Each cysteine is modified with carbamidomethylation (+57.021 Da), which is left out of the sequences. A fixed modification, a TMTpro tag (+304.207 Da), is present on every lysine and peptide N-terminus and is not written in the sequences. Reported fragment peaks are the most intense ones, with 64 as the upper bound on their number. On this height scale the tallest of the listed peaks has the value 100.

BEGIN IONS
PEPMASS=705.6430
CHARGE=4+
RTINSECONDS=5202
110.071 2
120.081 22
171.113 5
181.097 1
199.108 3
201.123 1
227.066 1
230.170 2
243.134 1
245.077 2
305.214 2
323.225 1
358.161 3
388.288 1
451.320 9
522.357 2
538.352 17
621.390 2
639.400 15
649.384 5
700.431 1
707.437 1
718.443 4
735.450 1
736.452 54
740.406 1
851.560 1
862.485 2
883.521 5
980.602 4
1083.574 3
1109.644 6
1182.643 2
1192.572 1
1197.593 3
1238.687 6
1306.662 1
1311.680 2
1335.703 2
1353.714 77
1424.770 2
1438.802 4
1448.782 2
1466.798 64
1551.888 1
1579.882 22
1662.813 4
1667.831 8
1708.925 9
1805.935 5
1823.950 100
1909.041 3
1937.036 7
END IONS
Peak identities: y1 +K = 451.32, y2 +S = 538.35, y3 +T = 639.40, y4 +P = 736.45, y5 +F = 883.52, b2 +KN = 851.56, b3 +E = 980.60, b4 +E = 1109.64, b5 +E = 1238.69, b6 +D = 1353.71, b7 +I = 1466.80, b8 +I = 1579.88, b9 +E = 1708.93, b10 +D = 1823.95, b11 +L = 1937.04, y3-18 = 621.39, y4-18 = 718.44, b6-18 = 1335.70, b7-18 = 1448.78, b10-18 = 1805.94, a7 = 1438.80, a8 = 1551.89, a11 = 1909.04, int(PT-28) = 171.11, int(PT-18) = 181.10, int(PT) = 199.11, int(ED-18) = 227.07, int(IE) = 243.13, int(ED) = 245.08, int(EDI) = 358.16, F immonium = 120.08, tag ion = 305.21
Candidates:
#1 KNEEEDIIEDLFPTSK	firm
PTMs: only the fixed ones
Chemical formula: C107[13C]21H206N22[15N]6O41
Precursor mass error: +0.2 ppm
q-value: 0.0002
Protein's organism: Rattus norvegicus
Observed mass: 2818.543 Da

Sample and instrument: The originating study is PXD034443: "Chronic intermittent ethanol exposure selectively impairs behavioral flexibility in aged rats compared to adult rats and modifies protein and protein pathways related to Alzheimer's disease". Sampled organism(s): Rattus norvegicus. Sample details: material: hippocampus; time: young adult (8 weeks old at start); tmt mix: ethanol gavage and water gavage rats; fraction: 21. Cleaved with trypsin. The measurements were made on Q Exactive HF.